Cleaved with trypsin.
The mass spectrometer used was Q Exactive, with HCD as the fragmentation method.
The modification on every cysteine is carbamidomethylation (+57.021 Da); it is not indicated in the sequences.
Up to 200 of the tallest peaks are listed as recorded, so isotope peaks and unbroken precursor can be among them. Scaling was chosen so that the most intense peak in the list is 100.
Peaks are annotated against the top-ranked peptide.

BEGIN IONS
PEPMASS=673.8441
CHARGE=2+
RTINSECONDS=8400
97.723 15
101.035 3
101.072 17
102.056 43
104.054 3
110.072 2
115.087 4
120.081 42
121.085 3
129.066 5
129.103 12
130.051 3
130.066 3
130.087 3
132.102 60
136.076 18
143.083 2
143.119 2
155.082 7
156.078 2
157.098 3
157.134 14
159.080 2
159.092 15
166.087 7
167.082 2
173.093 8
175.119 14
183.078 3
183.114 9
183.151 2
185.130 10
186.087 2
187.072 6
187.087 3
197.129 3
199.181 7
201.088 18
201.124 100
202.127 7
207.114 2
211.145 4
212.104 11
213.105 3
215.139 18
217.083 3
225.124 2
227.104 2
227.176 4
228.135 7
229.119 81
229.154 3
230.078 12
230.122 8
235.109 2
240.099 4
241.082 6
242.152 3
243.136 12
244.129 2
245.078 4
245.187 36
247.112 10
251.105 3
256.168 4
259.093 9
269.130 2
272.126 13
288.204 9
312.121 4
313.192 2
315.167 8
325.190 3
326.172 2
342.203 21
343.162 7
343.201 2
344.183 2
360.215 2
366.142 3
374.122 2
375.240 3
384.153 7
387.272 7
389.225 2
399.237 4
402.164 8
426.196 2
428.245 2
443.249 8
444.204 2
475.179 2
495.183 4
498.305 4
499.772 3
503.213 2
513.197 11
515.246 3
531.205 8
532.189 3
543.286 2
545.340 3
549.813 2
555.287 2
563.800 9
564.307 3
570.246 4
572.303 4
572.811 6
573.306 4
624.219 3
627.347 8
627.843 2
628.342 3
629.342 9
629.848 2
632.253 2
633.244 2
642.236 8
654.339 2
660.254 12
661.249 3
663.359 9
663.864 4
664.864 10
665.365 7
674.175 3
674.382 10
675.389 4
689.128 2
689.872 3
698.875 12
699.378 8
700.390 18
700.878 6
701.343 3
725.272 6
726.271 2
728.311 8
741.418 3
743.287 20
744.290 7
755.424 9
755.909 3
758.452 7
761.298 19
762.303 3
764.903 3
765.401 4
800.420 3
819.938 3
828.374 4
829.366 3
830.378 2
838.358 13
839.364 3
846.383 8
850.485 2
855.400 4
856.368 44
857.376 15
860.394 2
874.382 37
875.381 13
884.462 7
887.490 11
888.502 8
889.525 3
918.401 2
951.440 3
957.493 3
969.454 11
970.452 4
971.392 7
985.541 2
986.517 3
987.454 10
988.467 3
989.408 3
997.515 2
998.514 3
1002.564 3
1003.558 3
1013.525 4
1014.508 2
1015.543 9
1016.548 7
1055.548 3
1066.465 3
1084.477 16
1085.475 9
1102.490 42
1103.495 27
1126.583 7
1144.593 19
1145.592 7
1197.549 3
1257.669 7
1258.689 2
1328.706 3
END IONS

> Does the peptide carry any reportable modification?
No, nothing to report.

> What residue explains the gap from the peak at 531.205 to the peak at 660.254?
The match is glutamate (E): gap 129.049, residue mass 129.043.

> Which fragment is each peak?
132.102  y1
245.187  y2
360.215  y3
129.066  b2
186.087  b3
402.164  b5
531.205  b6
660.254  b7
761.298  b8
874.382  b9
987.454  b10
1102.490  b11
227.176  y2-H2O
342.203  y3-H2O
269.130  b4-H2O
384.153  b5-H2O
513.197  b6-H2O
642.236  b7-H2O
743.287  b8-H2O
856.368  b9-H2O
969.454  b10-H2O
1084.477  b11-H2O
1197.549  b12-H2O
101.072  a2
503.213  a6
632.253  a7
846.383  a9
326.172  int. ETL-H2O
344.183  int. ETL
374.122  int. DEE
443.249  int. TLID
102.056  immonium E
744.290  b8-H2O isotope
762.303  b8 isotope
857.376  b9-H2O isotope
875.381  b9 isotope
970.452  b10-H2O isotope
1085.475  b11-H2O isotope
1103.495  b11 isotope

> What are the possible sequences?
1) GAGTDEETLIDIL [99%]

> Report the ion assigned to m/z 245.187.
The peak at m/z 245.187 belongs to y2, i.e. the last 2 residues (IL), charge 1+.

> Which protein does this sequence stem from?
Annexin (NEMVEDRAFT_v1g195888, A7T6G0), residues 75 to 87.